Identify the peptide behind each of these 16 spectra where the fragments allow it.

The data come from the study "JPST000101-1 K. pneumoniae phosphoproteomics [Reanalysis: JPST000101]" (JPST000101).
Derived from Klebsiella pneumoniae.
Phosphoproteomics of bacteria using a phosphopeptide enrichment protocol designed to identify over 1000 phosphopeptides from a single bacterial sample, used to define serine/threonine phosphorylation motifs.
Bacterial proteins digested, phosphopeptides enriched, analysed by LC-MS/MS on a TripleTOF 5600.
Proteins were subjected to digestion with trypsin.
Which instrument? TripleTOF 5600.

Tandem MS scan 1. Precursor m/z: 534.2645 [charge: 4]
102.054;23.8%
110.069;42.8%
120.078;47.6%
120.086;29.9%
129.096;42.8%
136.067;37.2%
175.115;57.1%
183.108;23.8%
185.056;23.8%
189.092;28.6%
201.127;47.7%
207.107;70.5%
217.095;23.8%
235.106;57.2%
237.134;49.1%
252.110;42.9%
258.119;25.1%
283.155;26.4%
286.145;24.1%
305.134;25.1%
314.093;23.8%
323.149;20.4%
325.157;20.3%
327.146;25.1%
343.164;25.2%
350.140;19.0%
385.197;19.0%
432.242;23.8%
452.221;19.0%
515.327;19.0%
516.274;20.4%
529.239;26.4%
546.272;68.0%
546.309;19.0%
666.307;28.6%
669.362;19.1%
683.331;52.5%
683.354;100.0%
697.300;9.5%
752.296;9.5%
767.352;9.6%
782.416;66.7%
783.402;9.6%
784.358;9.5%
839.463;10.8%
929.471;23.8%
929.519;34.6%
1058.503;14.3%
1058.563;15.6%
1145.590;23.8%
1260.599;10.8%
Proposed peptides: {"GVEVVGVSFDSEFVHNAWR": "strong, 90%"}
Fragment ions: {"102.054": "immonium E", "110.069": "immonium H", "286.145": "b(3)", "323.149": "int(HNA)", "432.242": "y(3)", "546.272": "y(4)", "666.307": "y(5)-NH3", "683.331": "y(5)", "782.416": "y(6)", "929.471": "y(7)", "1058.503": "y(8)", "1260.599": "y(10)"}

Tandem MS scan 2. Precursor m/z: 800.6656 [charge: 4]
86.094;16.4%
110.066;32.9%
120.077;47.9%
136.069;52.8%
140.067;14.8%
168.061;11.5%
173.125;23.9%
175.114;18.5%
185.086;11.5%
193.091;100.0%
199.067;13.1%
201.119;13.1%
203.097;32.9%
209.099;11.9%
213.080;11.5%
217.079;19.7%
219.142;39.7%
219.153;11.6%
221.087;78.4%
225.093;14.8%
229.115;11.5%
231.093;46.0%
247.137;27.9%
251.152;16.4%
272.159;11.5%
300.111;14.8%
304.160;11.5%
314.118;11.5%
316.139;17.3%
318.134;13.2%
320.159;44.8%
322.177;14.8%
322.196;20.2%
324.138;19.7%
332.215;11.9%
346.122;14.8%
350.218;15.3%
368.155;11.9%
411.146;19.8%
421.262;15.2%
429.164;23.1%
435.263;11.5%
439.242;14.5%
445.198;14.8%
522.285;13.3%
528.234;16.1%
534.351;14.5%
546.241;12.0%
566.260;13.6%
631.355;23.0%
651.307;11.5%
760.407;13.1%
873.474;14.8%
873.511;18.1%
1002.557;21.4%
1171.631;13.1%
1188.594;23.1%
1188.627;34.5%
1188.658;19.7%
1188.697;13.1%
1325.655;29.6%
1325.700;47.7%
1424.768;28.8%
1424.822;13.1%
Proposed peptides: {"GYVFVTETDTEVIAHLVHWELEQGGTLR": "weak, 60%"}
Fragment ions: {"86.094": "immonium L/I", "320.159": "b(3)", "631.355": "y(6)", "873.474": "y(8)", "1188.594": "y(10)", "1325.655": "y(11)"}

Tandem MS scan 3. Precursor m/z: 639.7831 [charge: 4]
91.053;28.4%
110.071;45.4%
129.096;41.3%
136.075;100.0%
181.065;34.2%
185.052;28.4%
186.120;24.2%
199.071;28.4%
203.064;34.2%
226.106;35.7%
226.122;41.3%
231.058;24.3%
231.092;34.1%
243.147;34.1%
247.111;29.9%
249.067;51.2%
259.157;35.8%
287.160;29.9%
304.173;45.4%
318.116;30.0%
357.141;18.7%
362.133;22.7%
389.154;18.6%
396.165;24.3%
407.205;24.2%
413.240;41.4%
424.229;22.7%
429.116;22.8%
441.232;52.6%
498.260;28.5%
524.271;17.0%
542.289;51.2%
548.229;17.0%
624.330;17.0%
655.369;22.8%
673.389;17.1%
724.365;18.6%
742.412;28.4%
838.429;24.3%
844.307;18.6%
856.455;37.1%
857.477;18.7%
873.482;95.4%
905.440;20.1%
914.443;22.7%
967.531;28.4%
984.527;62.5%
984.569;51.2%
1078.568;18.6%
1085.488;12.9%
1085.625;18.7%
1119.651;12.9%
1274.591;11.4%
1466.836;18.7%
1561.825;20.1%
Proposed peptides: {"RFHTLSGGKPQMEGADDYTESDD": "strong, 90%"}
Fragment ions: {"110.071": "immonium H", "136.075": "immonium Y", "231.058": "y(2)-H2O", "243.147": "int(GGK)", "304.173": "b(2)", "318.116": "int(MEG)", "389.154": "int(QME)", "413.240": "a(3)", "441.232": "b(3)", "524.271": "b(4)-H2O", "542.289": "b(4)", "655.369": "b(5)", "742.412": "b(6)", "838.429": "b(8)-H2O", "856.455": "b(8)", "905.440": "b(17)-H2O^2", "914.443": "b(17)^2", "967.531": "b(9)-NH3", "984.527": "b(9)"}

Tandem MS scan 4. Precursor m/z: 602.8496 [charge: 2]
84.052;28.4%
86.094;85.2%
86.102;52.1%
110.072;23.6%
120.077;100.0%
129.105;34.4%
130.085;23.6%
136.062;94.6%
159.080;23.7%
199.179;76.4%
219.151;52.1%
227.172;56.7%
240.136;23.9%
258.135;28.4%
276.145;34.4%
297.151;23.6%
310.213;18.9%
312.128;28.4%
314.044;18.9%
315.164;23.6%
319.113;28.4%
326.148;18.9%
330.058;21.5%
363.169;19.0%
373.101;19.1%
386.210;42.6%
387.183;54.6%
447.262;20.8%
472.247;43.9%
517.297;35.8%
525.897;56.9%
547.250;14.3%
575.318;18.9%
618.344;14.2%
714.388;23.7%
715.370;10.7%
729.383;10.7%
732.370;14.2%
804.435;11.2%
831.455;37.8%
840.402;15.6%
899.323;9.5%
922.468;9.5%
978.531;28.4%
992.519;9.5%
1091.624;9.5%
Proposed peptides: {"LLFVNTLQEK": "very strong, 99%"}
Fragment ions: {"86.094": "immonium L/I", "130.085": "y(1)-NH3", "199.179": "a(2)", "227.172": "b(2)", "315.164": "int(VNT)", "386.210": "y(3)-H2O", "387.183": "y(3)-NH3", "517.297": "y(4)", "618.344": "y(5)", "714.388": "y(6)-H2O", "715.370": "y(6)-NH3", "831.455": "y(7)", "978.531": "y(8)", "1091.624": "y(9)"}

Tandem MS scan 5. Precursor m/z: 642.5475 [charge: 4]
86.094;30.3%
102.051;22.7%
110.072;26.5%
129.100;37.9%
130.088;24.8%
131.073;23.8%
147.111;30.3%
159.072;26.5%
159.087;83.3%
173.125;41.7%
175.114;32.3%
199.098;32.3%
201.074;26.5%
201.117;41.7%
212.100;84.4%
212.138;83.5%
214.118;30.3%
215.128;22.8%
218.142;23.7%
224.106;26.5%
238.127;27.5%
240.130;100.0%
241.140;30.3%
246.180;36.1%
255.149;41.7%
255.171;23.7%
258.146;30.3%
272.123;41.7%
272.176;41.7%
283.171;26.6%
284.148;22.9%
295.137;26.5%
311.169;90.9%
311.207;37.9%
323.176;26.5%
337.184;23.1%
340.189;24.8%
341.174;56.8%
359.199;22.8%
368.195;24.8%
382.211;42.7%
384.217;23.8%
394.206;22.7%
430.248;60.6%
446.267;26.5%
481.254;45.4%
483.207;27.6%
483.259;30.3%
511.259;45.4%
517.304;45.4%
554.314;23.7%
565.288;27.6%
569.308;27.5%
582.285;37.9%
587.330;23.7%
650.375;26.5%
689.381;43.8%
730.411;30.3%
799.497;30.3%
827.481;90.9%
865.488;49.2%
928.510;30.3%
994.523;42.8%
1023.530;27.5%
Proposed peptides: {"EVRPPAGWEEPGSSNNSDNNGTPR": "weak, 60%"}
Fragment ions: {"255.149": "y(2)-NH3", "272.176": "y(2)", "368.195": "b(3)-NH3", "430.248": "y(4)", "689.381": "b(7)-H2O"}

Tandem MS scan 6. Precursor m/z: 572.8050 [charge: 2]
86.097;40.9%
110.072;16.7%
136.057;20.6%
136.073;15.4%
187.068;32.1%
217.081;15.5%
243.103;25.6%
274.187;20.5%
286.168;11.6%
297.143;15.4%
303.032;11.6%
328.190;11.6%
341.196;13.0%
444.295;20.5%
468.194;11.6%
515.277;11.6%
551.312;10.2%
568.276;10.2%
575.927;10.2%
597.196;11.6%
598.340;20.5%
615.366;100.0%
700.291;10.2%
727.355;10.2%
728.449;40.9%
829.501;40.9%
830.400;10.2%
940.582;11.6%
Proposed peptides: {"ADETIGNAVVR": "very strong, 99%"}
Fragment ions: {"86.097": "immonium L/I", "187.068": "b(2)", "274.187": "y(2)", "444.295": "y(4)", "598.340": "y(6)-NH3", "615.366": "y(6)", "728.449": "y(7)", "829.501": "y(8)"}

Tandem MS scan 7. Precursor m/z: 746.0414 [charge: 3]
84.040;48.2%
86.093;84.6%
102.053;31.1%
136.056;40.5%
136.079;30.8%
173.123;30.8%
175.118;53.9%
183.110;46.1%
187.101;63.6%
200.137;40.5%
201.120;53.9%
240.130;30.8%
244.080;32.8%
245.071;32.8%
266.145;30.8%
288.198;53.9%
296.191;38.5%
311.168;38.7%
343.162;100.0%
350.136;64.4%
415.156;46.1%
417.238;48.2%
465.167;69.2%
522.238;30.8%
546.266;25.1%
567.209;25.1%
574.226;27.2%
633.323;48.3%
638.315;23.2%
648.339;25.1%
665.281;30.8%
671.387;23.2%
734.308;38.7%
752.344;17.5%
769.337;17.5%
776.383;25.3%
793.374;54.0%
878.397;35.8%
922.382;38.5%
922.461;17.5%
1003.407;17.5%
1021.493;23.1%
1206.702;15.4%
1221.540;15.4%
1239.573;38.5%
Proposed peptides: {"DVQVLISELSMVEC(cam)TDELR": "strong, 90%"}
Fragment ions: {"86.093": "immonium L/I", "102.053": "immonium E", "175.118": "y(1)", "288.198": "y(2)", "343.162": "b(3)", "417.238": "y(3)", "633.323": "y(5)", "922.382": "y(7)", "1221.540": "y(10)-H2O"}

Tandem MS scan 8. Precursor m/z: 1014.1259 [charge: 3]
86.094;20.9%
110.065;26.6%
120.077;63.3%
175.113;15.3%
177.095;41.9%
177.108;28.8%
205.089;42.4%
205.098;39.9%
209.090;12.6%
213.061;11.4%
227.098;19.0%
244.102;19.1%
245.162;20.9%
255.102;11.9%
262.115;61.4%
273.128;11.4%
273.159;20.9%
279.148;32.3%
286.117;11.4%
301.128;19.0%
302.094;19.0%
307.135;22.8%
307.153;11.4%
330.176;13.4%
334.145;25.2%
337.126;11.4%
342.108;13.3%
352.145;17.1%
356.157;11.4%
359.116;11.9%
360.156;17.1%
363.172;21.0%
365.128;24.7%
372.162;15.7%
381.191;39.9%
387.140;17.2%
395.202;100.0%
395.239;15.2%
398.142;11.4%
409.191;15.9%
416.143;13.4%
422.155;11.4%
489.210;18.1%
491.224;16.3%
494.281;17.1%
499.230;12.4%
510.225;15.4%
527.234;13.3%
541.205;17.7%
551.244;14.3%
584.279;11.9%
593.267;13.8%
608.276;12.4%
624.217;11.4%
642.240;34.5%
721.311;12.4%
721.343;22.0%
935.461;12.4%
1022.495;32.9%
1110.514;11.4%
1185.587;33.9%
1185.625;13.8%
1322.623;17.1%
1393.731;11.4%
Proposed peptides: {"GFGFIC(cam)PEGGGEDIFAHYSTIQM(ox)DGYR": "weak, 60%"}
Fragment ions: {"86.094": "immonium L/I", "205.098": "b(2)", "262.115": "b(3)", "381.191": "a(4)", "395.202": "y(3)", "409.191": "b(4)", "491.224": "y(8)-H2O^2", "510.225": "y(4)", "593.267": "y(5)-CH4SO", "935.461": "y(8)-CH4SO"}

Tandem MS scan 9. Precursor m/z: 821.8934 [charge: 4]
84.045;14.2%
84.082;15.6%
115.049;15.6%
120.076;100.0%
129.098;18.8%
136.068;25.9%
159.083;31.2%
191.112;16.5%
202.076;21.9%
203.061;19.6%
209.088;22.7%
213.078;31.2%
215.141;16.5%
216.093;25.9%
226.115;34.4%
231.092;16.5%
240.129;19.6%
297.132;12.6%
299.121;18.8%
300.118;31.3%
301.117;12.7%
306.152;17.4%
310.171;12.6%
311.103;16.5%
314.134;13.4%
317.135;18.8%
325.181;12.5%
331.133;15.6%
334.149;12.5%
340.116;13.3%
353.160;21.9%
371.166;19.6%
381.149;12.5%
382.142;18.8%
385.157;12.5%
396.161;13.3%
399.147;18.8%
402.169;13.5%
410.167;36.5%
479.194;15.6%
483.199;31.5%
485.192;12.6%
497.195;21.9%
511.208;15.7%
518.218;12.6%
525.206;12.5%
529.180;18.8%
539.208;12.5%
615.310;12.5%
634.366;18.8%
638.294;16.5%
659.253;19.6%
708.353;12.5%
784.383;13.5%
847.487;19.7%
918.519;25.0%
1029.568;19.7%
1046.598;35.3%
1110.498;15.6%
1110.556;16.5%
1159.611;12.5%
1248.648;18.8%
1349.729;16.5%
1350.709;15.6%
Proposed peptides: {"SNNTEPSWFPDSQNLAFTSDQAGRPQVYK": "weak, 60%"}
Fragment ions: {"84.045": "immonium E-H2O", "84.082": "immonium K-NH3", "310.171": "y(2)", "529.180": "b(5)-NH3", "634.366": "y(5)", "784.383": "y(14)^2", "847.487": "y(7)", "918.519": "y(8)", "1029.568": "y(9)-NH3", "1046.598": "y(9)", "1248.648": "y(11)"}

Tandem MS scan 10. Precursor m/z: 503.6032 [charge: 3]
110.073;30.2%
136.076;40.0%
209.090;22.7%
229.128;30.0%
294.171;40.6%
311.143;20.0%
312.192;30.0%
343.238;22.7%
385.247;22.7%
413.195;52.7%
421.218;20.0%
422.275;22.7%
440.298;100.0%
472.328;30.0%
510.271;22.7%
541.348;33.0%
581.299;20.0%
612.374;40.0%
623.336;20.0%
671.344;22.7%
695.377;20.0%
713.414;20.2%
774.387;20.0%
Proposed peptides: {"SPVEPAQSTATPPVK": "strong, 90%"}
Fragment ions: {"343.238": "y(3)", "413.195": "b(4)", "422.275": "y(4)-H2O", "581.299": "b(6)", "612.374": "y(6)", "713.414": "y(7)"}

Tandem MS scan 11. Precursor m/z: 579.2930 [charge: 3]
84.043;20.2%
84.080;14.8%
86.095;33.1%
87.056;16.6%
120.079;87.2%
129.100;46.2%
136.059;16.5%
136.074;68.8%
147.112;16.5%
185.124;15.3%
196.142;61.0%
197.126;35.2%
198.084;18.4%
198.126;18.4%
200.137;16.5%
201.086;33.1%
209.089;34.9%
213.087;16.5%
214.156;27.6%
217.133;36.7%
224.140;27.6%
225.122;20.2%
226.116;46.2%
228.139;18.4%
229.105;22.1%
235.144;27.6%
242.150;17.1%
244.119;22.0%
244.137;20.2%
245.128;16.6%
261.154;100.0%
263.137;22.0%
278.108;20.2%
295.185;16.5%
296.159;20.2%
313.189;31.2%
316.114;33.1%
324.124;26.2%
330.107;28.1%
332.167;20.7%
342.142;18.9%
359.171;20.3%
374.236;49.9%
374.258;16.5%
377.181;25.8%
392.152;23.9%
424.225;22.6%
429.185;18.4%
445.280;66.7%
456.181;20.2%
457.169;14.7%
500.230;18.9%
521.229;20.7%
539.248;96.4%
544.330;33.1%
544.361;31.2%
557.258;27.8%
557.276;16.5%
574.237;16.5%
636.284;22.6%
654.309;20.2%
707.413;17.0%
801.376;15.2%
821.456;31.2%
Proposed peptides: {"QLAEDPFNNYVALNK": "very strong, 99%"}
Fragment ions: {"84.043": "immonium E-H2O", "84.080": "immonium K-NH3", "86.095": "immonium L/I", "87.056": "immonium N", "120.079": "immonium F", "136.074": "immonium Y", "147.112": "y(1)", "201.086": "int(AE)", "213.087": "int(DP)", "214.156": "a(2)", "217.133": "int(PF-CO)", "224.140": "b(2)-H2O", "225.122": "b(2)-NH3", "235.144": "int(YV-CO)", "242.150": "b(2)", "245.128": "int(PF)", "261.154": "y(2)", "263.137": "int(YV)", "296.159": "b(3)-NH3", "313.189": "b(3)", "316.114": "int(AED)", "359.171": "int(PFN)", "374.236": "y(3)", "377.181": "int(NYV)", "424.225": "b(4)-H2O", "445.280": "y(4)", "539.248": "b(5)-H2O", "557.258": "b(5)", "654.309": "b(6)", "707.413": "y(6)", "801.376": "b(7)", "821.456": "y(7)"}

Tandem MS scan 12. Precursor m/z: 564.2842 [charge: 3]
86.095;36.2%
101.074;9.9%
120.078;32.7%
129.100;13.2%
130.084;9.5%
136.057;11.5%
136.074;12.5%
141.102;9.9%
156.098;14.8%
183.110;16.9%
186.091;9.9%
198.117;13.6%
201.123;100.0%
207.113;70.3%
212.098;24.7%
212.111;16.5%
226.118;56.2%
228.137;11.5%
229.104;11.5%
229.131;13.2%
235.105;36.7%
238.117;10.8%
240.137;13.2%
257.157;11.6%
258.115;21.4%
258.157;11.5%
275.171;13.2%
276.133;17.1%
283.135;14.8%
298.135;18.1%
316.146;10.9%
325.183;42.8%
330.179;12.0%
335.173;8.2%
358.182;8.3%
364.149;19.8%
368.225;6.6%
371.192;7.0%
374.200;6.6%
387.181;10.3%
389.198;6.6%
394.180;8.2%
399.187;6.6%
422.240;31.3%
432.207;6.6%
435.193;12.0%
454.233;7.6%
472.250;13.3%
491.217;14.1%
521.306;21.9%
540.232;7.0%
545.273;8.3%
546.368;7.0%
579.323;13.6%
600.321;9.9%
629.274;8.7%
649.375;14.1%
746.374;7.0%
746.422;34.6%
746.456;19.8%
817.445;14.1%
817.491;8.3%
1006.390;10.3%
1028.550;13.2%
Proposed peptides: {"DISFEAPNAPQVFQK": "very strong, 99%"}
Fragment ions: {"86.095": "immonium L/I", "130.084": "y(1)-NH3", "201.123": "a(2)", "275.171": "y(2)", "298.135": "b(3)-H2O", "316.146": "b(3)", "325.183": "y(5)^2", "364.149": "int(SFE)", "422.240": "y(3)", "521.306": "y(4)", "649.375": "y(5)", "746.422": "y(6)", "817.445": "y(7)", "1028.550": "y(9)"}

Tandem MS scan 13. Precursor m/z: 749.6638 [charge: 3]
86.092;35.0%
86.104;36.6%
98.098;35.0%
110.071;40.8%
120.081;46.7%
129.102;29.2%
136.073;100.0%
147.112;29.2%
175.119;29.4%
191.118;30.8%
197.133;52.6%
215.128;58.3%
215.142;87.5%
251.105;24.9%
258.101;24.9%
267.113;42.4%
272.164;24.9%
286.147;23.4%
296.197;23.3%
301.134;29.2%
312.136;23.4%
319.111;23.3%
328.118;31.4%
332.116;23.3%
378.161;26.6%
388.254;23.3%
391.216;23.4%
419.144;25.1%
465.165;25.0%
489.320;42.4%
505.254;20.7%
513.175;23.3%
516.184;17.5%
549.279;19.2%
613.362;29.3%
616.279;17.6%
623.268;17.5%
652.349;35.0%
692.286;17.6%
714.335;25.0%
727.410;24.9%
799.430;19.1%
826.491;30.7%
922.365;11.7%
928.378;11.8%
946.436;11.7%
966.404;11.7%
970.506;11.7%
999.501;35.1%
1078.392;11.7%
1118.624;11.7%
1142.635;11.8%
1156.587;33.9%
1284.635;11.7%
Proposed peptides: {"M(ox)M(ox)FATPC(cam)EEYEVNPVLER": "strong, 90%"}
Fragment ions: {"120.081": "immonium F", "175.119": "y(1)", "286.147": "y(2)-H2O", "513.175": "b(4)", "613.362": "y(5)", "727.410": "y(6)", "826.491": "y(7)"}

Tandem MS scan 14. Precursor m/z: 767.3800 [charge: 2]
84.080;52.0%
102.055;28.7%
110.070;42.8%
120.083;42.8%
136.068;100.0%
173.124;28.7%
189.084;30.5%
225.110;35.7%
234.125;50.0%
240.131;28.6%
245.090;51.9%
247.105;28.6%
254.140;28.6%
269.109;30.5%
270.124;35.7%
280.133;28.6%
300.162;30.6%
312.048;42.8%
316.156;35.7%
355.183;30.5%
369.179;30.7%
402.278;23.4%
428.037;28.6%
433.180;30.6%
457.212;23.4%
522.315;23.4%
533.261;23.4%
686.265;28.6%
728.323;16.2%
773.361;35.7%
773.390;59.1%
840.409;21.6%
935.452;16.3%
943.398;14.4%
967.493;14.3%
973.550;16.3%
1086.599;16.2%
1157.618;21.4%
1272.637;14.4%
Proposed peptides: {"NFDALSLPGLSEDR": "strong, 90%"}
Fragment ions: {"102.055": "immonium E", "120.083": "immonium F", "234.125": "a(2)", "245.090": "b(2)-NH3", "773.390": "y(7)", "840.409": "b(8)-H2O", "1086.599": "y(10)", "1157.618": "y(11)", "1272.637": "y(12)"}

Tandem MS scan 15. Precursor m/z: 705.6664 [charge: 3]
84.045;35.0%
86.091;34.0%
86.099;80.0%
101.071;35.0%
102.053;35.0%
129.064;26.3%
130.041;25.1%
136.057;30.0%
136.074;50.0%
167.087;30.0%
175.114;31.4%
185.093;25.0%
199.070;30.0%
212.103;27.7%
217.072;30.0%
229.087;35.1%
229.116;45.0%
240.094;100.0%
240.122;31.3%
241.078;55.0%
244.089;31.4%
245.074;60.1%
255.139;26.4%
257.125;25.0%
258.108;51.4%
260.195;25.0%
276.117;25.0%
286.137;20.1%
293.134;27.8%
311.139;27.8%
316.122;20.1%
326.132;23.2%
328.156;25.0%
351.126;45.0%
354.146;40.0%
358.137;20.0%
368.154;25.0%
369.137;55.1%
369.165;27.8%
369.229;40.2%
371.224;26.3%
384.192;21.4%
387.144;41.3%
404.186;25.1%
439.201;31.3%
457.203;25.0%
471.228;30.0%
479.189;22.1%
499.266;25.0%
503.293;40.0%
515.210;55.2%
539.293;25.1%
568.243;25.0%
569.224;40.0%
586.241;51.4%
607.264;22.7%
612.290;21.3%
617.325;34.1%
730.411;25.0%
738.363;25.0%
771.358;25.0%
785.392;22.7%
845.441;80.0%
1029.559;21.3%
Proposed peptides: {"(ac)-SEQQAQGADEAIDLNNELK": "strong, 90%"}
Fragment ions: {"84.045": "immonium E-H2O", "86.099": "immonium L/I", "101.071": "immonium Q", "241.078": "b(2)-H2O", "257.125": "int(AQG)", "260.195": "y(2)", "358.137": "int(NNE)", "369.137": "b(3)-H2O", "371.224": "y(3)-H2O", "387.144": "b(3)", "457.203": "int(EQQA)", "515.210": "b(4)", "568.243": "b(5)-H2O", "569.224": "b(5)-NH3", "586.241": "b(5)", "617.325": "y(5)", "730.411": "y(6)", "845.441": "y(7)", "1029.559": "y(9)"}

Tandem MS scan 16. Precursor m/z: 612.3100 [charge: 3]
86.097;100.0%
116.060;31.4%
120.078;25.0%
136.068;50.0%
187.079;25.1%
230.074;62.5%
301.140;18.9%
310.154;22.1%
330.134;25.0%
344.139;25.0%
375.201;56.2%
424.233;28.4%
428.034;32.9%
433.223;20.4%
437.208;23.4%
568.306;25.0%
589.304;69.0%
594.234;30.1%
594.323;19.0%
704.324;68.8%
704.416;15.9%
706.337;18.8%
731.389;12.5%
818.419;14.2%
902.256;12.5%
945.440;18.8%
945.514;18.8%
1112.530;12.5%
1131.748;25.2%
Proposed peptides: {"DNVYTLLAGALDVDAER": "strong, 90%"}
Fragment ions: {"86.097": "immonium L/I", "230.074": "b(2)", "375.201": "y(3)", "589.304": "y(5)", "704.324": "y(6)", "706.337": "b(6)"}